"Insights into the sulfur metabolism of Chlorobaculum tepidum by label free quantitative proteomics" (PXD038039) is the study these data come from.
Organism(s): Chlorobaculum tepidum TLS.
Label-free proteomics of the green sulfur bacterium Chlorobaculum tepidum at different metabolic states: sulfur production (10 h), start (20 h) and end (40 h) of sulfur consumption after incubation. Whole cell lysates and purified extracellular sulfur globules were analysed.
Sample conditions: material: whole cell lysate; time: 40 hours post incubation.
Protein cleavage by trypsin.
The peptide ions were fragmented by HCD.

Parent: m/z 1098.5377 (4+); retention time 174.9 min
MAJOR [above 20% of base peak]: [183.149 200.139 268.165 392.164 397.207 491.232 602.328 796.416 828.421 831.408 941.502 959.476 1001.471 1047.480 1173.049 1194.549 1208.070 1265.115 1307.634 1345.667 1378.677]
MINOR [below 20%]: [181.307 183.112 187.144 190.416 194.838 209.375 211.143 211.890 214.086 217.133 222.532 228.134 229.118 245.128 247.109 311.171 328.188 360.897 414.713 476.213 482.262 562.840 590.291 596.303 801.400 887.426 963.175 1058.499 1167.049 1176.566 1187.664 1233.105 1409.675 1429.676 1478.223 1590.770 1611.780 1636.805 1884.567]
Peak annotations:
602.33  y5
828.42  y7
414.71  y7^2+
941.50  y8
1409.68  y12
1208.07  y21^2+
228.13  b2
1345.67  y12-64
1611.78  y14-64
311.17  b3-18
482.26  b5-17
596.30  b6-18
796.42  b8-18
959.48  b9-18
200.14  a2
268.17  int. PLG
392.16  int. PFM(ox)
397.21  int. PLGE
491.23  int. PFM(ox)V
Best hit: QVTIGDVTYPLGEPFM(ox)VLATQNPVEHEGTYM(ox)LPEAQLDR, probability 0.60